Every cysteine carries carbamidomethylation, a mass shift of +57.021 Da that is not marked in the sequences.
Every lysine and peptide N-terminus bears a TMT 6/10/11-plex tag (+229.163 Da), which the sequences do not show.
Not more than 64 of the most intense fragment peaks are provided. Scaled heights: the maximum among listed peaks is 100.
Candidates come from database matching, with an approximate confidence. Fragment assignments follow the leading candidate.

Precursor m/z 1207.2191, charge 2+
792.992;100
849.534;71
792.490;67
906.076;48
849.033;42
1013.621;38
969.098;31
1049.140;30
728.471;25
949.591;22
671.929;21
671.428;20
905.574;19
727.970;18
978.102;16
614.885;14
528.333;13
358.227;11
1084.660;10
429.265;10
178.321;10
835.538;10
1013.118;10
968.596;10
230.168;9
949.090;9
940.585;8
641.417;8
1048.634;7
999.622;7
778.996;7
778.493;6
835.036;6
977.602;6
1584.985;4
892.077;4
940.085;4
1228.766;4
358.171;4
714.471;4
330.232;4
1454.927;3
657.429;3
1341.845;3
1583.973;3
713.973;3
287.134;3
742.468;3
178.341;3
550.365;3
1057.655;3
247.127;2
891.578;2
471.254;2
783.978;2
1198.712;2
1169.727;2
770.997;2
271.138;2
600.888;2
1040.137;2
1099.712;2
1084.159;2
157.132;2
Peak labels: 247.13 -> y2 +LD | 358.23 -> b1 +Q | 429.27 -> b2 +A | 528.33 -> b3 +V | 641.42 -> b4 +I | 742.47 -> b5 +T | 1099.71 -> b6 +K | 1228.77 -> b7 +E | 1341.85 -> b8 +L | 1454.93 -> b9 +I | 727.97 -> b9++ | 1583.97 -> b10 +E | 792.49 -> b10++ | 849.03 -> b11++ +I | 905.57 -> b12++ +I | 949.09 -> b13++ +S | 977.60 -> b14++ +G | 1013.12 -> b15++ +A | 1048.63 -> b16++ +A | 1084.16 -> b17++ +A | 783.98 -> b10-NH3++ | 940.09 -> b13-H2O++ | 940.59 -> b13-NH3++ | 968.60 -> b14-H2O++ | 330.23 -> a1 | 714.47 -> a5 | 1198.71 -> parent-NH3++ | 271.14 -> int. GAAA | 287.13 -> int. SGAA | 230.17 -> tag ion | 728.47 -> b9++ 13C | 792.99 -> b10++ 13C | 849.53 -> b11++ 13C | 1584.99 -> b10 13C
Putative peptide: QAVITKELIEIISGAAALD, very strong, 99%
Modifications: only the fixed ones; Chemical formula: C103[13C]8H191N23[15N]2O33; Calculated monoisotopic mass: 2412.4245 Da; Precursor mass error: -0.4 ppm; Intensity explained: 60%; Bonds covered: 17 of 18; Measured neutral mass: 2412.424 Da; Order not shown by the fragments: L18-D19

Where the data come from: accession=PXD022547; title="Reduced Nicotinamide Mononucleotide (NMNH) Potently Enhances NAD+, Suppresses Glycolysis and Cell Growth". The biological material was derived from Homo sapiens. Experimental condition: material: cultured cells. Proteolysis was carried out with trypsin. The measurements used Orbitrap Fusion Lumos as the mass spectrometer and HCD for fragmentation.